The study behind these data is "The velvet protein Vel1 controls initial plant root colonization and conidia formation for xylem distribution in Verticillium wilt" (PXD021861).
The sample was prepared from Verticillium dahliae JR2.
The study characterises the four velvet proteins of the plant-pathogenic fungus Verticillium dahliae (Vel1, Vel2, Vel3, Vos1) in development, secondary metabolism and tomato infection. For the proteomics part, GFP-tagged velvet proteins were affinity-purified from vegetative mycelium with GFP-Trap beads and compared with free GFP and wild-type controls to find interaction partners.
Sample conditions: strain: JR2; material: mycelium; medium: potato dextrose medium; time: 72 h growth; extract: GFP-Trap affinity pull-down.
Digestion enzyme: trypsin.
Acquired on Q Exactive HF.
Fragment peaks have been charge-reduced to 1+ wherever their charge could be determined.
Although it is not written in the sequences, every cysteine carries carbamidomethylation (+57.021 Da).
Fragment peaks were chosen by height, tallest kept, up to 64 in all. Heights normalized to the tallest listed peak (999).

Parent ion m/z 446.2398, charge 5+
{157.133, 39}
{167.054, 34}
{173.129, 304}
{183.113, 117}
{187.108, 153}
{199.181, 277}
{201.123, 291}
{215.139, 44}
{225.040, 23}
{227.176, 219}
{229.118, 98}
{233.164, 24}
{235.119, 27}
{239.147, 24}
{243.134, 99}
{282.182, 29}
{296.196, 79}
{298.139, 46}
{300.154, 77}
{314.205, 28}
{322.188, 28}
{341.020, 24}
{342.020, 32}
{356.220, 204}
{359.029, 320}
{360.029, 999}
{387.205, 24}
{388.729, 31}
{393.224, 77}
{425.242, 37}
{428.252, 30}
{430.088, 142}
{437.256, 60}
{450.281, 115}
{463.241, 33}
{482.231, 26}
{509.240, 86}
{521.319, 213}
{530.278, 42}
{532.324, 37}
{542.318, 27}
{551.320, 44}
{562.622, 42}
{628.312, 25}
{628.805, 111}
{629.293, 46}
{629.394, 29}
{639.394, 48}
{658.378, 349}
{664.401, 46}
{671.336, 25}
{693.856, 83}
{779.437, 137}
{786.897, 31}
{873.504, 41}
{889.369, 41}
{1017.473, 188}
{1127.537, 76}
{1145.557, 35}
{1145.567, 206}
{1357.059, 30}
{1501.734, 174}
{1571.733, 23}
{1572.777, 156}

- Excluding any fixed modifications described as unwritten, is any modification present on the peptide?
  No, none.

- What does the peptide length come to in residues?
  19 residues.

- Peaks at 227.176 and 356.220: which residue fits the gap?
  Here the gap is 129.044, a match for glutamate (E) with its residue mass of 129.043.

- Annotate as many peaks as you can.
  a2+ (199.181); b2+ (227.176); internal LAD (300.154); b3+ (356.220); y6++ (387.205); y3+ (450.281); y8++ (509.240); y4+ (521.319); b5+ (542.318); y14+++ (562.622); y10-H2O++ (628.312); y10-NH3++ (628.805); y5+ (658.378); y11++ (693.856); y13++ (786.897); y8+ (1017.473); y9+ (1145.567); y12+ (1501.734); y13+ (1572.777)

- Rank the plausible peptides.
  - ILEVSLADLQKDEDHAFRK: near certain

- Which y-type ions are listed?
  y3, y4, y5, y6, y8, y9, y11, y12, y13 and y14.

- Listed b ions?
  b2, b3 and b5.

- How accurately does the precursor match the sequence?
  Using the theoretical m/z of 446.2402, one obtains an error of -0.8 ppm.